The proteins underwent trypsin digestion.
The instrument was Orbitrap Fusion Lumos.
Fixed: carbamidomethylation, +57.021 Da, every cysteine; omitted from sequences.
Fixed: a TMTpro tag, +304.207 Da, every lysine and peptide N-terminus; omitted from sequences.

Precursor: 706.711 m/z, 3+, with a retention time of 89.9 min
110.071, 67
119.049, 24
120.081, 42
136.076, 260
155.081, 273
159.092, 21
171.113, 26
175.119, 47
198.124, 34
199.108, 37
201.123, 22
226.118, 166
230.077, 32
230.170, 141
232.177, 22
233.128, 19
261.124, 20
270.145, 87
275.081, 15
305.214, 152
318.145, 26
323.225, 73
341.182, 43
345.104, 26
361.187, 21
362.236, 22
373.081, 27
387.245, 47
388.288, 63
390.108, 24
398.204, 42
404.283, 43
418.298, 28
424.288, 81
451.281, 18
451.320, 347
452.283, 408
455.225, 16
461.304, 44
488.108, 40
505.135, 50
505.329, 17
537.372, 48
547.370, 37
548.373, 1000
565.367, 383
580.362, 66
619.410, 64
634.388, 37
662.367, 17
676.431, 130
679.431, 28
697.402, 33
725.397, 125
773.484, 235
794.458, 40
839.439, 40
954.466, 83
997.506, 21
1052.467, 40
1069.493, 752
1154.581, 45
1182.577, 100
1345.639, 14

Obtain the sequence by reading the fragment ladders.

Neutral precursor mass: 2117.111 Da, from m/z 706.711 at charge 3+.

In the y series, reading runs from the C-terminus and begins at water plus a proton (19.018):
y1 451.320: +432.302 = K(+304.21)
y2 548.373: +97.053 = P
y3 619.410: +71.037 = A
y4 676.431: +57.021 = G
y5 773.484: +97.053 = P
MH+ - last y ion: 1344.63 = unidentified residues

b series (read from the N-terminus; start 1.007, a proton):
b1 452.283: +451.276 = F with the terminal +304.21
b2 565.367: +113.084 = L/I
b3 725.397: +160.030 = C(+57.02)
b4 839.439: +114.042 = N
b5 954.466: +115.027 = D
b6 1069.493: +115.027 = D
b7 1182.577: +113.084 = L/I
b8 1345.639: +163.062 = Y

FICNDDIYPGAPK, calculated mass 2117.111 Da, is the peptide that was matched. Caveat: nothing in these steps tells L from I.

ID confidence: 99%
Fragment assignments:
120.081 → Imm-F
136.076 → Imm-Y
155.081 → internal PG
226.118 → internal PGA
230.077 → internal ND
233.128 → internal YP-CO
261.124 → internal YP
275.081 → internal CN
305.214 → whole tag
318.145 → internal YPG
345.104 → internal NDD
387.245 → y5++
390.108 → internal CND
424.288 → a1
451.320 → y1
452.283 → b1
505.135 → internal CNDD
537.372 → a2
548.373 → y2
565.367 → b2
619.410 → y3
676.431 → y4
697.402 → a3
725.397 → b3
773.484 → y5
839.439 → b4
954.466 → b5
1052.467 → b6-NH3
1069.493 → b6
1154.581 → a7
1182.577 → b7
1345.639 → b8